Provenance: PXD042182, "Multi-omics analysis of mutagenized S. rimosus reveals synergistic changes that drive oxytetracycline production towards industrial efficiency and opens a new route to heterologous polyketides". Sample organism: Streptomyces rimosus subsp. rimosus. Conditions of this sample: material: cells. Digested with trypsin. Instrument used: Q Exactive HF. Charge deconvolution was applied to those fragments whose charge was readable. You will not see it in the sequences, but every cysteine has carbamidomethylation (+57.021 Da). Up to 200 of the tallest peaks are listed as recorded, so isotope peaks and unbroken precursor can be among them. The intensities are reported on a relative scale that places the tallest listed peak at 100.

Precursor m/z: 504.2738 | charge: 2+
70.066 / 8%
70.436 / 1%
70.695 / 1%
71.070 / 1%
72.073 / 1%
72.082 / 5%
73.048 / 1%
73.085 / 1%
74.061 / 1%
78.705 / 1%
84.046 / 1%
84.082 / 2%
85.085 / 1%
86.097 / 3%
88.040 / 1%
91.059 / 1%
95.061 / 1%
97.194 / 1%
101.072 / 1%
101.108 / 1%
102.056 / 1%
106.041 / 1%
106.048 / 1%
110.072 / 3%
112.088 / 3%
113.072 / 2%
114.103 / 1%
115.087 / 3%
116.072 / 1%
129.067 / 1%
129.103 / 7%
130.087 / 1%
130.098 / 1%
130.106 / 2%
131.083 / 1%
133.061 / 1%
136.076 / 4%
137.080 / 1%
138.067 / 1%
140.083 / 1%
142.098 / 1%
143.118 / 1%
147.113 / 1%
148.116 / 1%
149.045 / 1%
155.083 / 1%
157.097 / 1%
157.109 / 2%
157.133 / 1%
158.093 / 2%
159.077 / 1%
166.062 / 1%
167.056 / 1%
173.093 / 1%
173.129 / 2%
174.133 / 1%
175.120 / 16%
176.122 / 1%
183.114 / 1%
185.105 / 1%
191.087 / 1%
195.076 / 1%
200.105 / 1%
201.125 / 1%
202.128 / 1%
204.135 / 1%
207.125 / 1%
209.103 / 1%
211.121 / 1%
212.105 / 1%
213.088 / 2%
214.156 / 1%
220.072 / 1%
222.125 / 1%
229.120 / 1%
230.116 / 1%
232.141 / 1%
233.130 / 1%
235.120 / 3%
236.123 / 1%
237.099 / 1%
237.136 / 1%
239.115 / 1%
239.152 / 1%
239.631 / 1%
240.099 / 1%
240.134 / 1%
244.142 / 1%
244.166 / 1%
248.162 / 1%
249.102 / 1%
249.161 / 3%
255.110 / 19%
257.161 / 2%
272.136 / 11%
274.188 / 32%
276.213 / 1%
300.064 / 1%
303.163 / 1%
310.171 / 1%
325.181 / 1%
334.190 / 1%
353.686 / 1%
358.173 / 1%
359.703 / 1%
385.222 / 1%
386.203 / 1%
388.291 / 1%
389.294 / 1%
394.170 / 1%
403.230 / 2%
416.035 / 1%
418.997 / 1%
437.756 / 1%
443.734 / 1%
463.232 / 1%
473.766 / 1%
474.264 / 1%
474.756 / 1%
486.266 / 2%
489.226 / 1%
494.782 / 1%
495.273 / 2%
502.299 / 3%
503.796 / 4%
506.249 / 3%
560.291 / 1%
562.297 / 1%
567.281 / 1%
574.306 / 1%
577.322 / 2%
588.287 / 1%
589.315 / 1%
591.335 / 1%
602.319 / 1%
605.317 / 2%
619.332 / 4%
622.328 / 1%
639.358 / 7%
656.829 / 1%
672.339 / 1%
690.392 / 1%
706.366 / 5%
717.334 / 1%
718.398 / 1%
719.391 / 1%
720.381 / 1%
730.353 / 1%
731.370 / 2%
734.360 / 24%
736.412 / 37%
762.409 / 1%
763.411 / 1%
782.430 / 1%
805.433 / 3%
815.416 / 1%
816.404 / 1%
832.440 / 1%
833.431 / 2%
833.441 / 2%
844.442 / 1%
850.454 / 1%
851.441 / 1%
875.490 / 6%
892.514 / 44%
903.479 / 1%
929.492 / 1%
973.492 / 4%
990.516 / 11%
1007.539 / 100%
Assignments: 175.120 (y1 +R), 274.188 (y2 +V), 403.230 (y3 +E), 502.299 (y4 +V), 639.358 (y5 +H), 736.412 (y6 +P), 892.514 (y7 +R), 272.136 (b2 +DR), 506.249 (b4 +PH), 605.317 (b5 +V), 303.163 (b5 2+), 734.360 (b6 +E), 833.431 (b7 +V), 157.109 (y1-H2O), 158.093 (y1-NH3), 257.161 (y2-NH3), 385.222 (y3-H2O), 386.203 (y3-NH3), 622.328 (y5-NH3), 718.398 (y6-H2O), 719.391 (y6-NH3), 359.703 (y6-H2O 2+), 875.490 (y7-NH3), 437.756 (y7-H2O 2+), 255.110 (b2-NH3), 489.226 (b4-NH3), 588.287 (b5-NH3), 717.334 (b6-NH3), 815.416 (b7-H2O), 816.404 (b7-NH3), 88.040 (a1), 244.142 (a2), 577.322 (a5), 706.366 (a6), 805.433 (a7), 495.273 (prec-H2O 2+), 1007.539 (prec), 201.125 (internal-VE-CO), 207.125 (internal-PH-CO), 229.120 (internal-VE), 235.120 (internal-PH), 237.136 (internal-HV), 334.190 (internal-PHV), 463.232 (internal-PHVE), 562.297 (internal-PHVEV), 70.066 (imm. P), 72.082 (imm. V), 84.046 (imm. E-H2O), 102.056 (imm. E), 110.072 (imm. H), 112.088 (imm. R-NH3), 71.070 (imm. P M+1), 73.085 (imm. V M+1), 176.122 (y1 M+1), 202.128 (internal-VE-CO M+1), 236.123 (internal-PH M+1)
Best match: DRPHVEVR (99%)
PTMs: none
Chemical formula: C42H70N16O13
Theoretical neutral mass: 1006.5308 Da
Error: +2.2 ppm
Share of listed intensity explained: 79%
Source protein: Trans-aconitate 2-methyltransferase (tam1, A0ABY3YT96)
Taxon: Streptomyces rimosus